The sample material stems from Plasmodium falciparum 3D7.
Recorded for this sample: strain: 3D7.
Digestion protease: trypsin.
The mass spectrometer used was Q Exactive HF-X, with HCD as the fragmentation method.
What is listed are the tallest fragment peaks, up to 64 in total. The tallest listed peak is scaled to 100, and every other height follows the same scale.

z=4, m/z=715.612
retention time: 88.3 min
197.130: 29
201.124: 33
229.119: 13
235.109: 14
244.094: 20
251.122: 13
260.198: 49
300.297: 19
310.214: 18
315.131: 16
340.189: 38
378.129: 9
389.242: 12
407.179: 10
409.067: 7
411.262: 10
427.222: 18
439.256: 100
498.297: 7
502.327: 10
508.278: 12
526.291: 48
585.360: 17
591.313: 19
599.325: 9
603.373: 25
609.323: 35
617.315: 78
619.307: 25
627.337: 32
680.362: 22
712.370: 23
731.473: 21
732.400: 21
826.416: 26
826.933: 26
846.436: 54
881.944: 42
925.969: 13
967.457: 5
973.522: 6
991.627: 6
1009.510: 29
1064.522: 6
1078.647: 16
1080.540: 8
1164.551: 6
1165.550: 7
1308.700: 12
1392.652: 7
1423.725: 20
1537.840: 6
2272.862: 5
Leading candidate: LKDDFLNYAQDIDDDSFIKTLEIK
Posterior probability: 99%
PTMs: none; Chemical formula: C129H199N29O44; Calculated mass: 2858.4226 Da; Cleavages seen: 15 of 23; From protein: 60S ribosomal protein L6, putative (PF3D7_1338200, A0A5K1K8V8); Neutral mass: 2858.419 Da
Labelled peaks: 201.124 [int DI-CO], 229.119 [int DI], 235.109 [int YA], 244.094 [int QD], 260.198 [y2], 315.131 [int AQD], 340.189 [b3-NH3], 378.129 [int DDF], 389.242 [y3], 502.327 [y4], 585.360 [y5-H2O], 591.313 [a5], 603.373 [y5], 619.307 [b5], 712.370 [y12++], 731.473 [y6], 732.400 [b6], 826.416 [y14++], 846.436 [b7], 881.944 [y15-NH3++], 925.969 [y16++], 991.627 [y8], 1009.510 [b8], 1064.522 [y18++], 1078.647 [y9], 1080.540 [b9], 1308.700 [y11], 1423.725 [y12]